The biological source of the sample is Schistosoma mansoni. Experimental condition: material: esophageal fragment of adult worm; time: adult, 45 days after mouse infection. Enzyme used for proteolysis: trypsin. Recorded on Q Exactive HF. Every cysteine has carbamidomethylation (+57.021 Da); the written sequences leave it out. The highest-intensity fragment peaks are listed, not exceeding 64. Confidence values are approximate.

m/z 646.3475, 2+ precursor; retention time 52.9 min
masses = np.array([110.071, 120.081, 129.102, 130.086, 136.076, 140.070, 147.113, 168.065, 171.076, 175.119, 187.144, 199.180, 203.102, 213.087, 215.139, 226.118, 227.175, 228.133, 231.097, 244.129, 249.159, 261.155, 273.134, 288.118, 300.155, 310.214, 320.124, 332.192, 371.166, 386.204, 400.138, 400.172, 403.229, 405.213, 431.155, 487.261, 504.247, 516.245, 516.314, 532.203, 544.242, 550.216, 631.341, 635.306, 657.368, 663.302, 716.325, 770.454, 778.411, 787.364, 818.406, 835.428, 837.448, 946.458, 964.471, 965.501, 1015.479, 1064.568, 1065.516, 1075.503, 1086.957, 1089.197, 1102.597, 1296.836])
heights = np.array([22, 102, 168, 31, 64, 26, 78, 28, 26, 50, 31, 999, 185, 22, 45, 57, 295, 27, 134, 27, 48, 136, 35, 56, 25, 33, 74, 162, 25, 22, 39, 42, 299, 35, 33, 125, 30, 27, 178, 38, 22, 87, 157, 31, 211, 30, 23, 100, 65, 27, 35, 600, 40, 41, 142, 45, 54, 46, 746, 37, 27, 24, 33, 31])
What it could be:
  LITEGFDIAANK	almost certain
Modifications: none
Formula: C58H94N14O19
Precursor mass error: -1.2 ppm
Protein's organism: Schistosoma mansoni
Neutral mass: 1290.680 Da
Order taken from the database: none
Peak labels:
* 120.08 = imm F
* 129.10 = y1-H2O
* 130.09 = y1-NH3
* 147.11 = y1
* 187.14 = int(IT-CO)
* 199.18 = a2
* 203.10 = int(TE-CO)
* 213.09 = int(TE-H2O)
* 215.14 = int(IT)
* 227.18 = b2
* 231.10 = int(TE)
* 244.13 = y2-NH3
* 261.16 = y2
* 288.12 = int(TEG)
* 300.16 = int(DIA)
* 310.21 = b3-H2O
* 320.12 = int(GFD)
* 332.19 = y3
* 386.20 = y4-NH3
* 403.23 = y4
* 516.31 = y5
* 631.34 = y6
* 778.41 = y7
* 818.41 = y8-NH3
* 835.43 = y8
* 946.46 = y9-H2O
* 964.47 = y9
* 1065.52 = y10